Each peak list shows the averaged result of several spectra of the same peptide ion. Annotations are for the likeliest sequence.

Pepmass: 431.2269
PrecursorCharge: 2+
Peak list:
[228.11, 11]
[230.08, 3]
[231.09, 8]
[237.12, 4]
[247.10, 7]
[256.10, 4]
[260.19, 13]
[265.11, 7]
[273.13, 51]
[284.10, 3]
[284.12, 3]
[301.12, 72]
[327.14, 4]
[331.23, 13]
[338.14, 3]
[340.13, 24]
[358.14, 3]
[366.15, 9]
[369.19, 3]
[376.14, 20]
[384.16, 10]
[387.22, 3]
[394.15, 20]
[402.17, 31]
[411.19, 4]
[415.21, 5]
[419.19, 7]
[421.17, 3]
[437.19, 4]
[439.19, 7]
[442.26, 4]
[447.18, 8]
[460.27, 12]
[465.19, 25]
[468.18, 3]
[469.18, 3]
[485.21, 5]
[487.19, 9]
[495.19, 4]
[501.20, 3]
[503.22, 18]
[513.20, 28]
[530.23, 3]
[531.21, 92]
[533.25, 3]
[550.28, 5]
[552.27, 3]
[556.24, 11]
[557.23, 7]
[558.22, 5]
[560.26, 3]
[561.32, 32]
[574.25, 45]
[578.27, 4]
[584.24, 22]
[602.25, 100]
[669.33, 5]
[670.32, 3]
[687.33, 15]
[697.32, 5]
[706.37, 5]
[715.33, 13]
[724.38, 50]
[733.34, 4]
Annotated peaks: 602.25 (b(5)); 531.21 (b(4)); 301.12 (b(2)); 273.13 (a(2)); 724.38 (y(6)); 574.25 (a(5)); 561.32 (y(5)); 402.17 (b(3)); 513.20 (b(4)-H2O); 465.19 (internal YTEA); 584.24 (b(5)-H2O); 376.14 (internal YTE-H2O); 394.15 (internal YTE); 503.22 (a(4)); 687.33 (a(6)); 715.33 (b(6)); 331.23 (y(3)); 260.19 (y(2)); 460.27 (y(4)); 384.16 (b(3)-H2O); 231.09 (internal TE); 247.10 (internal YT-H2O); 265.11 (internal YT); 706.37 (y(6)-H2O); 415.21 (internal TEAL); 697.32 (b(6)-H2O); 442.26 (y(4)-H2O); 237.12 (internal YT-CO)
Call: HYTEALK
Match probability: 0.99
PTMs: none; Elemental formula: C39H60N10O12; Monoisotopic mass: 860.4392 Da; Explained intensity: 79%; Backbone bonds with an ion: 6 of 6; Stretches of unproven order: none

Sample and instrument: Origin (species): Zea mays. MS/MS fragmentation: CID.